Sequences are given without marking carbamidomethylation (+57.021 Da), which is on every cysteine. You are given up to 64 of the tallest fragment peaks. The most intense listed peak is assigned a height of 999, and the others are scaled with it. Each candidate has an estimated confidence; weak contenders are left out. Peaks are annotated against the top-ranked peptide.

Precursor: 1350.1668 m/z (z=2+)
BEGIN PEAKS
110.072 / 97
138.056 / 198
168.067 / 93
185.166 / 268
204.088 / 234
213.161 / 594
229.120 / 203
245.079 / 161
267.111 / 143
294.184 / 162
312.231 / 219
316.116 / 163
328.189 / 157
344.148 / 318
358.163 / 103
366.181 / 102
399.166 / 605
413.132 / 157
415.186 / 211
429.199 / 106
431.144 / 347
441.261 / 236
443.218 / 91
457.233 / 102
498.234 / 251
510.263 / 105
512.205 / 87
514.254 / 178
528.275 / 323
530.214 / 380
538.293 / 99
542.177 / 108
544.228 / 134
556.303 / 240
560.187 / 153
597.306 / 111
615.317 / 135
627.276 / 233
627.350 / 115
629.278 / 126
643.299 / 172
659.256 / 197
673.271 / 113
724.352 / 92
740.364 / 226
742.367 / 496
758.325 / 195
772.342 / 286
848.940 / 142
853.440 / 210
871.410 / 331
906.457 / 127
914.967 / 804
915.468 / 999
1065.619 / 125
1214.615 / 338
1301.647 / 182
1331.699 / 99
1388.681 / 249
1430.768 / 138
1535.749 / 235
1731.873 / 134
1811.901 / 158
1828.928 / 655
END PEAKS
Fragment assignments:
y3 +HEN 399.166
y4 +V 498.234
y5 +E 627.276
y6 +L 740.364
y7 +L 853.440
y10 +PTY 1214.615
y11 +S 1301.647
y12 +S 1388.681
y13 +F 1535.749
y15 +PV 1731.873
y16 +P 1828.928
y16++ 914.967
b2 +IV 213.161
b3 +V 312.231
b5 +ED 556.303
b7 +AD 742.367
b8 +E 871.410
y2-NH3 245.079
y16-NH3 1811.901
y16-NH3++ 906.457
b5-H2O 538.293
b7-H2O 724.352
a2 185.166
VE internal 229.120
HE internal 267.111
PPV internal 294.184
EDA internal 316.116
VVE internal 328.189
VED internal 344.148
EVH internal 366.181
VEDA internal 415.186
EDAD internal 431.144
VVED internal 443.218
PPVFSS internal 615.317
imm H 110.072
y16++ isotope 915.468
Top hit: IVVEDADEPPVFSSPTYLLEVHEN (confidence 99%)
Modified residues: none | Explained intensity: 69% | From protein: Cadherin-8 (CDH8, P55286) | Residues: 380-403 | Neutral mass: 2698.319 Da

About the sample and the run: The sample was obtained from Homo sapiens. MS2 fragmentation method: HCD.